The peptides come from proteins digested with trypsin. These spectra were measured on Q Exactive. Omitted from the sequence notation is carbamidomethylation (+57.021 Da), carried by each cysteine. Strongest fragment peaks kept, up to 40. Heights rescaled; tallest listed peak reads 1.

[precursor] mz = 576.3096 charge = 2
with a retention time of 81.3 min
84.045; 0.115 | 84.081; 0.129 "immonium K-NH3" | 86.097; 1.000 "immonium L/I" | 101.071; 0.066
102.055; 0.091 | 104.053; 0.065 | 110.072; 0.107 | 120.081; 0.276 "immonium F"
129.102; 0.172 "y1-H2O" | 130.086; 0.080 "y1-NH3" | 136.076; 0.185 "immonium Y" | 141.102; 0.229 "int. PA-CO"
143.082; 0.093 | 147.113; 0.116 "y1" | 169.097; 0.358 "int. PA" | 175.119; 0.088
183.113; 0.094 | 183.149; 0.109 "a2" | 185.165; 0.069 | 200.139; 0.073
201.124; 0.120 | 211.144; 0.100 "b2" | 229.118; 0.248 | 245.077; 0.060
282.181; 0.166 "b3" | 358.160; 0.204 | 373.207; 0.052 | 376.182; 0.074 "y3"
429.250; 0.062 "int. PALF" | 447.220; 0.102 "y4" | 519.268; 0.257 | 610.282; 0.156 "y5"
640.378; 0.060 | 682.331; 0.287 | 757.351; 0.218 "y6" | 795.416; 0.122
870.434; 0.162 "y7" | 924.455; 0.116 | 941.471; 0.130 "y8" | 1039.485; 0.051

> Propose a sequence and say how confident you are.
IPALFYANDK
Probability: 0.99
Could also be: -
Looks chimeric with: LDELYGTWR, charge 2, m/z 576.79; its peaks: 175.119 (y1), 229.118 (b2), 358.160 (b3), 519.268 (y4), 682.331 (y5), 795.416 (y6), 924.455 (y7), 1039.485 (y8)